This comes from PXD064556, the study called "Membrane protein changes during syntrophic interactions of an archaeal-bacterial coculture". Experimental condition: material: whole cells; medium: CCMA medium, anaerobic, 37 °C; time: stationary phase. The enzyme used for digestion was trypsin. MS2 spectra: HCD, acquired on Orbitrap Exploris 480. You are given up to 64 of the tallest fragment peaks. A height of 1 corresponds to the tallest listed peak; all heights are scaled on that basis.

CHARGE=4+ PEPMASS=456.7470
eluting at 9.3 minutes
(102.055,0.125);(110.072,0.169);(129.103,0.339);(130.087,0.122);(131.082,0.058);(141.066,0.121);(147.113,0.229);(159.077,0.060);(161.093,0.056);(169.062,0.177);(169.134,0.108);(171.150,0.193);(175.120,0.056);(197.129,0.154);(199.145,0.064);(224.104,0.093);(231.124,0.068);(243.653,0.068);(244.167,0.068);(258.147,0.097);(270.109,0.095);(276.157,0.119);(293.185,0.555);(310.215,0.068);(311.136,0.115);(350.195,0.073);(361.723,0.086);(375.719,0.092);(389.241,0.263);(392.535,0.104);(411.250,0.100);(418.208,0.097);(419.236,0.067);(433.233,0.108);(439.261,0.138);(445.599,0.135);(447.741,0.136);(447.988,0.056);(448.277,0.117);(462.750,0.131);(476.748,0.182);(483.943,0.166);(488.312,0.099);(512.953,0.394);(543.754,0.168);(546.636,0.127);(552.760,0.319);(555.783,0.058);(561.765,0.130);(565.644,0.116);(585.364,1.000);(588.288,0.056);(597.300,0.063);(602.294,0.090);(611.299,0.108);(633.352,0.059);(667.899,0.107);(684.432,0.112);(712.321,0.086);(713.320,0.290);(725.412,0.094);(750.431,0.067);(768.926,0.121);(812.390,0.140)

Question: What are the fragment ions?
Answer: 147.113: y1 +K, 276.157: y2 +E, 389.241: y3 +I, 488.312: y4 +V, 585.364: y5 +P, 293.185: y5++, 684.432: y6 +V, 411.250: y7++ +H, 667.899: y12++, 445.599: y12+++, 725.412: y13++ +D, 483.943: y13+++, 768.926: y14++ +S, 512.953: y14+++, 546.636: y15+++ +T, 565.644: y16+++ +G, 129.103: y1-H2O, 130.087: y1-NH3, 258.147: y2-H2O, 169.062: b2-H2O, 270.109: b3-H2O, 561.765: b11-H2O++, 611.299: b12-H2O++, 102.055: a1, 159.077: a2, 169.134: int. VP-CO, 197.129: int. VP, 310.215: int. PVI, 110.072: imm(H)

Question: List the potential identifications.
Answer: EGTSDGAKEKHVPVIEK
Confidence: 99%
Competing matches: none

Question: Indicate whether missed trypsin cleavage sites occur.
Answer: 2; cleavage was missed after K8 and K10.

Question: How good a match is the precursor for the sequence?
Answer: With a calculated m/z of 456.7429, the error comes to +9.0 ppm.

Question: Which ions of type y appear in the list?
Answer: y1, y2, y3, y4, y5, y6, y7, y12, y13, y14, y15 and y16.

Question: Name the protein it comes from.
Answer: Desulfoferrodoxin (dfx, P20418, Nitratidesulfovibrio vulgaris), residues 39 to 55.